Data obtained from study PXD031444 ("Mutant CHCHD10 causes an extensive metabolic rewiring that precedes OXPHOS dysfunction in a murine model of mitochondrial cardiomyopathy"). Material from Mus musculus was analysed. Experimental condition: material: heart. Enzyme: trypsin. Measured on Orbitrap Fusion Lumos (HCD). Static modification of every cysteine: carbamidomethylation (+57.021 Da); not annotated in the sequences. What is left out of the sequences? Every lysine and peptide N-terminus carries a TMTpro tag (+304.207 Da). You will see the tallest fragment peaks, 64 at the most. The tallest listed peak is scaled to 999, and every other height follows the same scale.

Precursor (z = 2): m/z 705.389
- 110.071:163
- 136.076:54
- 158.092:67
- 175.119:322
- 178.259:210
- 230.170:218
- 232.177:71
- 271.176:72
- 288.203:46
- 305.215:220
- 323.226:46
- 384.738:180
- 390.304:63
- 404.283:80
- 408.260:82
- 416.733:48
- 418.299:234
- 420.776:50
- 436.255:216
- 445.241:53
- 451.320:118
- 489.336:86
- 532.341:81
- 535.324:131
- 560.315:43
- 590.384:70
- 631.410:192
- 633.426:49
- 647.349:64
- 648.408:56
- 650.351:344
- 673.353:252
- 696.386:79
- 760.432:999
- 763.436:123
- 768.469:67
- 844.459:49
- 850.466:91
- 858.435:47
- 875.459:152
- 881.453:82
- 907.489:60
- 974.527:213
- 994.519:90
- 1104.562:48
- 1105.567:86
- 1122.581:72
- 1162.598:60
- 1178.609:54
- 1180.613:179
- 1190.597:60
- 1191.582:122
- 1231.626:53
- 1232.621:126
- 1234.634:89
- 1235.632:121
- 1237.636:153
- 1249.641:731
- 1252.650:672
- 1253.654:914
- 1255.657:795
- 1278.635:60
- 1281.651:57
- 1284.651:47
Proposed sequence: MVDLSGSQLR, almost certain, 99%
Elemental formula: C53[13C]7H105N15[15N]2O19S | From protein: Leucine-rich repeat-containing protein 10 (Lrrc10, Q8K3W2) | Position in protein: 33-42 | Organism: Mus musculus | Residues the ladder does not order: none
Marked peaks: 158.092: y1-NH3, 175.119: y1, 271.176: y2-NH3, 288.203: y2, 305.215: cleaved tag, 408.260: a1, 436.255: b1, 535.324: b2, 560.315: y5, 647.349: y6, 650.351: b3, 696.386: prec-H2O 2+, 760.432: y7, 763.436: b4, 850.466: b5, 858.435: y8-NH3, 875.459: y8, 907.489: b6, 974.527: y9, 994.519: b7, 1104.562: b8-H2O, 1122.581: b8